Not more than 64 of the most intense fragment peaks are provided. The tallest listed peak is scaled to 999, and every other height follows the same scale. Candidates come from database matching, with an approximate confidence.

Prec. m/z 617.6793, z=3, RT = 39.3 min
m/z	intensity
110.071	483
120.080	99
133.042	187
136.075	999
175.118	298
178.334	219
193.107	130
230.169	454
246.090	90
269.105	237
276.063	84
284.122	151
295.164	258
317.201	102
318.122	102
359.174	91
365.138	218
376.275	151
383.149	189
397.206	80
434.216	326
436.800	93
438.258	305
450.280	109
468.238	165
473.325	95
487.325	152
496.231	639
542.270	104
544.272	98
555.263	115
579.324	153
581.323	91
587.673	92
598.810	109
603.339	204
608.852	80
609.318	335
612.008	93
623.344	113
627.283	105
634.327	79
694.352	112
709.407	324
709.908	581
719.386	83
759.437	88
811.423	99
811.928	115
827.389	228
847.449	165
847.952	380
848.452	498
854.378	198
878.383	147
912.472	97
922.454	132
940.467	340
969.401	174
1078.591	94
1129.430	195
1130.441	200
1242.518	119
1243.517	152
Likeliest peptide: (+229.16)-SVVK(+229.16)TPMTDVC(+57.02)R - probable
From protein: Laminin subunit beta-1 (LAMB1, P07942) | Protein positions: 745-756 | Taxon: Homo sapiens | Order not shown by the fragments: V2-K4, P6-D9, V10-C11
Annotation:
mz,ion
133.04,immonium C(cam)
175.12,y1+
230.17,intact tag
317.20,b1+
318.12,y2-NH3+
434.22,y3+
436.80,b4++
487.33,b5++
709.41,b9++
878.38,y7+

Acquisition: Source species: Homo sapiens. Recorded for this sample: material: cultured cells. Digestion of the proteins employed trypsin. Instrument = Orbitrap Fusion Lumos; fragmentation = HCD.